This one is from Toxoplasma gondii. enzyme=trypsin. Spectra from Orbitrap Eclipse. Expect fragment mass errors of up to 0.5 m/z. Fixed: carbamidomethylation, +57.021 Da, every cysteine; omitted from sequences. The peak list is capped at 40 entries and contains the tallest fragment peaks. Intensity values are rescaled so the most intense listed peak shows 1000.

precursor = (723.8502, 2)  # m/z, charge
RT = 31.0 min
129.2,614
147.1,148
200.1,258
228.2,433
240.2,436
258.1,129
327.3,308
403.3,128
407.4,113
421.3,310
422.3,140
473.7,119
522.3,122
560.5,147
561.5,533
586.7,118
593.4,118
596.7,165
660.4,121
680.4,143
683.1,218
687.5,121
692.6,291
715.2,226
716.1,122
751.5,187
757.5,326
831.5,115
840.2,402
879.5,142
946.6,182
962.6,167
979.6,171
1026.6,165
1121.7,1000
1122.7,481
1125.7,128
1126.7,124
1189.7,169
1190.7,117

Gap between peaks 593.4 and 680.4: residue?
Here the gap is 87.0, a match for serine (S) with its residue mass of 87.0.

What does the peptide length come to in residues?
12 residues long.

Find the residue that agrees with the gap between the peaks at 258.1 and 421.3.
The difference is 163.2, which corresponds to tyrosine (Y), residue mass 163.1.

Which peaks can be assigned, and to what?
y1	147.1
y3	407.4
y4	522.3
y5	593.4
y6	680.4
y7	751.5
y8	879.5
y9	1026.6
y10	1189.7
b2	258.1
b3	421.3
y1-H2O	129.2
b2-H2O	240.2
b3-H2O	403.3
prec-H2O^2	715.2
y10+i	1190.7

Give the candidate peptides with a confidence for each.
1. EKYFQASADLM(+15.99)K, 99%

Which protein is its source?
Sjogren's syndrome/scleroderma autoantigen 1 (Autoantigen p27) protein (TGME49_212260, S8GEK6), residues 219 to 230.